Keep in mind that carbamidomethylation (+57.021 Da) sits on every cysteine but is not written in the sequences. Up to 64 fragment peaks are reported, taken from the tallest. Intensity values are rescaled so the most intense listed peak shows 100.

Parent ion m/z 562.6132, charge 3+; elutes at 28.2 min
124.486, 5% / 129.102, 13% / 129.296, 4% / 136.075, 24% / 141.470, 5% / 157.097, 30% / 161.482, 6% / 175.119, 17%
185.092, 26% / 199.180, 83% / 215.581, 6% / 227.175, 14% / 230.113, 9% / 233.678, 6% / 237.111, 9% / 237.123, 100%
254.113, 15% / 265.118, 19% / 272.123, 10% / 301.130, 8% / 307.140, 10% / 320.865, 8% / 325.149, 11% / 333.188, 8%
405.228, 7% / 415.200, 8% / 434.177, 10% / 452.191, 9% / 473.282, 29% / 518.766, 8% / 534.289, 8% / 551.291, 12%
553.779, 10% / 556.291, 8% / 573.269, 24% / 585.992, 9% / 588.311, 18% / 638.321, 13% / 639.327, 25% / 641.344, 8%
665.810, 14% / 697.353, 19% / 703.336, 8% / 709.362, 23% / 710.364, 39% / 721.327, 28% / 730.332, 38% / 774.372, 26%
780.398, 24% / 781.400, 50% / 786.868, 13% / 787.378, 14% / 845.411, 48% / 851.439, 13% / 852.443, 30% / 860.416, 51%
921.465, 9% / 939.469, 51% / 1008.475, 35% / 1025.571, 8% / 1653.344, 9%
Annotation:
m/z 199.180: a2
m/z 845.411: y8
m/z 730.332: y13²⁺
m/z 1008.475: y9
m/z 473.282: y4
m/z 721.327: y13-H2O²⁺
m/z 774.372: y7
m/z 573.269: y10²⁺
m/z 136.075: Imm-Y
m/z 588.311: y5
m/z 175.119: y1
m/z 227.175: b2
m/z 665.810: y12²⁺
m/z 786.868: y14²⁺
m/z 452.191: internal EGQH
m/z 703.336: y6
Sequence: LIEGQHYAADDVAQR
ID confidence: secure, 99%
Modifications: none
Chemical formula: C72H112N22O25
Error: +0.5 ppm
Explained intensity: 36%
Backbone bonds with an ion: 11 of 14
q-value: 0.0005
Neutral mass: 1684.818 Da

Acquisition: The proteins had been digested by trypsin. The mass spectrometer used for acquisition was Orbitrap Fusion.